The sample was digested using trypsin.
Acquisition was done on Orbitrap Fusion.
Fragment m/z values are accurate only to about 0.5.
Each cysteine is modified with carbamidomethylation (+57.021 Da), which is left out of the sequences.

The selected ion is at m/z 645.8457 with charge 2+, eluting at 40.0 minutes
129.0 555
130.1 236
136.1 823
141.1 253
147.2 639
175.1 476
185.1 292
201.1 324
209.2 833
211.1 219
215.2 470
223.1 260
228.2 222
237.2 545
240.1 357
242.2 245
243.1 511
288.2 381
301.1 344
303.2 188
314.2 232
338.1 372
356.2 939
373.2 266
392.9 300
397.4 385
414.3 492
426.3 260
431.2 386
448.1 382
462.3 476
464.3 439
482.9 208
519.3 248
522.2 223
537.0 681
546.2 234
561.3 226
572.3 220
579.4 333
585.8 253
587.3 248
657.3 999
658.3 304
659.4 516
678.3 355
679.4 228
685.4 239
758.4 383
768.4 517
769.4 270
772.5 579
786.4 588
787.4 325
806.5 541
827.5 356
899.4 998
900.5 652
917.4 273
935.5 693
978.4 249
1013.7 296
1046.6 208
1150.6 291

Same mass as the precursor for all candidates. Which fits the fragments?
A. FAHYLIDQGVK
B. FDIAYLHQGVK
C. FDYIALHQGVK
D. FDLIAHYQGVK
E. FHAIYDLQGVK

FAHYLIDQGVK, listed as A.

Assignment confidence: high
Peak annotations: 356.2 [b3], 136.1 [immonium Y], 935.5 [y8], 537.0 [y9^2], 147.2 [y1], 772.5 [y7], 659.4 [y6], 431.2 [y4], 201.1 [b2-H2O], 373.2 [b6^2], 519.3 [b4], 546.2 [y5], 228.2 [y2-H2O], 572.3 [y10^2], 303.2 [y3]